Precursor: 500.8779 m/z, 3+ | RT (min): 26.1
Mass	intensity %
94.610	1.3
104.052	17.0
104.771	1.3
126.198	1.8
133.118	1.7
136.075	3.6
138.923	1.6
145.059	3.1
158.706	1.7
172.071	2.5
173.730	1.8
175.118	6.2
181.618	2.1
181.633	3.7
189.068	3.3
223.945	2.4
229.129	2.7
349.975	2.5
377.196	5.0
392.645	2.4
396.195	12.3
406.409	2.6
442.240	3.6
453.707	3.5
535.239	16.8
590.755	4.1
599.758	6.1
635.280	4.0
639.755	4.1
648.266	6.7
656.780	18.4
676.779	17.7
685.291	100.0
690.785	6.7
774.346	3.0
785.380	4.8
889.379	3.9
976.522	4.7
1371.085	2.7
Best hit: MGNEYDREEMAR
Conf.: confident, 99%
Modifications: none
Elemental formula: C59H93N19O23S2
Calculated mass: 1499.6133 Da
Precursor mass error: -1.0 ppm
Backbone bonds with an ion: 9 of 11
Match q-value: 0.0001
Precursor neutral mass: 1499.612 Da
Annotation:
m/z 104.052: immonium M
m/z 136.075: immonium Y
m/z 172.071: int. GN
m/z 175.118: y1
m/z 189.068: b2
m/z 229.129: y2-NH3
m/z 377.196: y3
m/z 396.195: y6^2
m/z 453.707: y7^2
m/z 535.239: y8^2
m/z 590.755: y9-H2O^2
m/z 599.758: y9^2
m/z 635.280: y5
m/z 648.266: y10-NH3^2
m/z 656.780: y10^2
m/z 676.779: y11-NH3^2
m/z 685.291: y11^2
m/z 889.379: y7-NH3

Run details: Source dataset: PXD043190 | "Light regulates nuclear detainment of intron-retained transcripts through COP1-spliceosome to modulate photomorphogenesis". Organism of origin: Arabidopsis thaliana. Conditions of this sample: genotype: DCS2 overexpression (YFP tag); treatment: immunoprecipitation bait DCS2 (YFP tag). The protease here was trypsin. Fragmentation: HCD; instrument: Orbitrap Fusion.